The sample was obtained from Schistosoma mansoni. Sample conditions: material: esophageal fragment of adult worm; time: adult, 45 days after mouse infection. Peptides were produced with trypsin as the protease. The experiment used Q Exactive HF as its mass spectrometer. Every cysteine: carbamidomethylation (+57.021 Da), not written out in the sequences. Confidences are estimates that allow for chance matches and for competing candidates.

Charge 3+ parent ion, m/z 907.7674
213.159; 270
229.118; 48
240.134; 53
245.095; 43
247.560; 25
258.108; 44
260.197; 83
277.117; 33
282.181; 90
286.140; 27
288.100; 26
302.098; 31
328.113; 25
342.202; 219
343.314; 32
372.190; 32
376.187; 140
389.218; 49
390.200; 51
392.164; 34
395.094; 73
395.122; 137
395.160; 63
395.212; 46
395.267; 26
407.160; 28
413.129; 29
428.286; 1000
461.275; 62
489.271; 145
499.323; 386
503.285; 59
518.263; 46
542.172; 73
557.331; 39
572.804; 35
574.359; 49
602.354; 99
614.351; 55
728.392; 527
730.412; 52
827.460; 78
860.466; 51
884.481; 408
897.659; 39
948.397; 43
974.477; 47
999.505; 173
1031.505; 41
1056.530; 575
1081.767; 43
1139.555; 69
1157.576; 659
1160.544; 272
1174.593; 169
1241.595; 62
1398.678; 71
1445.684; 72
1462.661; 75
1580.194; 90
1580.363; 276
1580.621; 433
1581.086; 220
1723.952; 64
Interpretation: IVEFLQEDGEVSAM[+15.9949]TGDGVNDAPALK
Estimated probability: 0.99
Could also be: none
Mods: oxidation on M14; Backbone bonds with an ion: 18 of 25; Measured neutral mass: 2720.280 Da
Peak labels: 213.159 b2 | 229.118 int. VE | 240.134 int. APA | 258.108 int. QE | 260.197 y2 | 277.117 int. EF | 282.181 int. PAL | 286.140 int. GEV | 302.098 int. EDG | 342.202 b3 | 372.190 int. EFL-H2O | 376.187 int. VEF | 389.218 int. FLQ | 390.200 int. EFL | 407.160 int. SAM[+15.9949]T | 428.286 y4 | 461.275 a4 | 489.271 b4 | 499.323 y5 | 518.263 int. EFLQ | 574.359 a5 | 602.354 b5 | 614.351 y6 | 728.392 y7 | 730.412 b6 | 827.460 y8 | 884.481 y9 | 974.477 b8 | 999.505 y10 | 1031.505 b9 | 1056.530 y11 | 1157.576 y12 | 1160.544 b10 | 1241.595 b11-H2O | 1398.678 y15-CH4SO